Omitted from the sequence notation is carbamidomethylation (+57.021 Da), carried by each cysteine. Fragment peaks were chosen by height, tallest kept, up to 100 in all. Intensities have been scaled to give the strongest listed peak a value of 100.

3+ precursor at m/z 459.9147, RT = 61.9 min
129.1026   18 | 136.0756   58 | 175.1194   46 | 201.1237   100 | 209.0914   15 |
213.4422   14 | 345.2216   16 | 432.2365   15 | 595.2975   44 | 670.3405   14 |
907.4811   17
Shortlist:
1. DINKAQIYAWR [99%]
Chemical formula: C63H96N18O17; Theoretical neutral mass: 1376.7201 Da; Precursor error: +1.6 ppm; Bond coverage: 4 of 10; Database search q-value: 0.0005; Neutral mass: 1376.722 Da
Interpreted peaks:
mz,ion
136.0756,imm(Y)
175.1194,y1
201.1237,a2
432.2365,y3
595.2975,y4
907.4811,y7

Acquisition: The biological material was derived from Microbacterium sp. Sample details: strain: Viu2A. The protein sample was treated with trypsin for digestion. The mass spectrometer was Q Exactive HF.